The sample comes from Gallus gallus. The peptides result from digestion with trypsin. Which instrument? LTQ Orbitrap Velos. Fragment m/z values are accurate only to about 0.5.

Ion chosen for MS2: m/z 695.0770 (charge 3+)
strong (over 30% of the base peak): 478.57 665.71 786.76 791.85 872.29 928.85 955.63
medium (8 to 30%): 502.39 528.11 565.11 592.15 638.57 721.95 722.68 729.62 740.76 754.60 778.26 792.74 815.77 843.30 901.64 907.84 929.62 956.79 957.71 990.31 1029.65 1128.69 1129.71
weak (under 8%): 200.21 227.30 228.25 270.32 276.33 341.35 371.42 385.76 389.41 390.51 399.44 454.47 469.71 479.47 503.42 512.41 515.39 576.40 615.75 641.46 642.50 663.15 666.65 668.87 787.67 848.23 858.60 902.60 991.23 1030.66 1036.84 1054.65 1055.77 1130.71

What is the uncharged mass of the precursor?
It is 2082.209 Da, since (m/z − 1.00728) × 3 gives that value.

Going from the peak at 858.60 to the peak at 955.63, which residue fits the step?
For a gap of 97.03, the match is proline (P), with residue mass 97.05.

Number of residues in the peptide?
Number of residues: 18.

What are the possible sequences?
GLVEIELFKVPENIIITR (confidence 99%)

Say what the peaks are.
b3 270.32, y2 276.33, y3 389.41, y3 13C 390.51, b4 399.44, y8^2 478.57, y4 502.39, y4 13C 503.42, b5 512.41, b9^2 515.39, y9^2 528.11, b10^2 565.11, y10^2 592.15, y16^3 638.57, b6 641.46, y11^2 665.71, y12^2 721.95, y6 729.62, b7 754.60, y13^2 786.76, b14^2 791.85, y14^2 843.30, b15^2 848.23, y7 858.60, b8 901.64, b8 13C 902.60, y15^2 907.84, y8 955.63, y8 13C 956.79, b9 1029.65, b9 13C 1030.66, y9 1054.65, y9 13C 1055.77, b10 1128.69, b10 13C 1129.71

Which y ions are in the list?
y2, y3, y4, y6, y7, y8, y9, y10, y11, y12, y13, y14, y15 and y16.

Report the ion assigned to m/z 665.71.
The signal at m/z 665.71 is annotated y11^2: the last 11 residues (FKVPENIIITR), charge 2+.